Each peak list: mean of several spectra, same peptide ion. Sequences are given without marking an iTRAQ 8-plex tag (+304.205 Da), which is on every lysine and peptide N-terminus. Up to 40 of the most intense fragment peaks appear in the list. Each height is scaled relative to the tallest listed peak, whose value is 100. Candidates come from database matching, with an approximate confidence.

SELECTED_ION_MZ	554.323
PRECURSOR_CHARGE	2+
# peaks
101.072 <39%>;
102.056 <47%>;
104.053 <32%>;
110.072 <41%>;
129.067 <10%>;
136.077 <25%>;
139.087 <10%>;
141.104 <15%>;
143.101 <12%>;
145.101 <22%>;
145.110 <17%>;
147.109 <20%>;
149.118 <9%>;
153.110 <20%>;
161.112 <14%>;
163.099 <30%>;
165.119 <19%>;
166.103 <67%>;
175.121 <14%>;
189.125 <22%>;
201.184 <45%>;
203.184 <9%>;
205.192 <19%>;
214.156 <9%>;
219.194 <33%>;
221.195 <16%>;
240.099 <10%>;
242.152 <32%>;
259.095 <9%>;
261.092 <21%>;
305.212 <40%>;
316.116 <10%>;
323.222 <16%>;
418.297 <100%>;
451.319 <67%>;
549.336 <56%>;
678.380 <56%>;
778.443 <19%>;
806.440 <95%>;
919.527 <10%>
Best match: IMEQLVA
Certainty: very strong
Mods: only the fixed ones | Matched intensity: 44% | Species: Escherichia coli
Peaks accounted for: 101.072 -> Q immonium | 102.056 -> E immonium | 104.053 -> M immonium | 189.125 -> y2 | 305.212 -> intact tag | 418.297 -> b1 | 549.336 -> b2 | 678.380 -> b3 | 778.443 -> a4 | 806.440 -> b4 | 919.527 -> b5

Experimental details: The sample analysed here came from Escherichia coli. The fragmentation method was HCD.